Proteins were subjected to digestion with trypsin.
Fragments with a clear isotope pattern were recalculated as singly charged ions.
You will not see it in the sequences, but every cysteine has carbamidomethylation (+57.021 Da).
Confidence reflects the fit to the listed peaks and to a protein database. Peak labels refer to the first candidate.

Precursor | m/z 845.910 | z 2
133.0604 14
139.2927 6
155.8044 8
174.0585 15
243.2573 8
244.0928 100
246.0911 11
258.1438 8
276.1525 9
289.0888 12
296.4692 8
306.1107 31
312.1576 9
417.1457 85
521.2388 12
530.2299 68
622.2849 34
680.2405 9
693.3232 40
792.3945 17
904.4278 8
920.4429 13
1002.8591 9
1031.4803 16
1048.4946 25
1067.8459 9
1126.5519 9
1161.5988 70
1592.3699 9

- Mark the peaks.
  276.1525 [y2 +EK], 521.2388 [y4 +NM], 622.2849 [y5 +T], 693.3232 [y6 +A], 792.3945 [y7 +V], 920.4429 [y8 +Q], 1048.4946 [y9 +Q], 1161.5988 [y10 +L], 174.0585 [b1 +[+42.0106]-M], 289.0888 [b2 +D], 417.1457 [b3 +Q], 530.2299 [b4 +L], 258.1438 [y2-H2O], 1031.4803 [y9-NH3], 244.0928 [int. DQ], 246.0911 [int. NM]

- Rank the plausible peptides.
  [+42.0106]-MDQLLQQVATNMEK
Estimated confidence: confident
Also possible: none close

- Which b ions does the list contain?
  b1, b2, b3 and b4.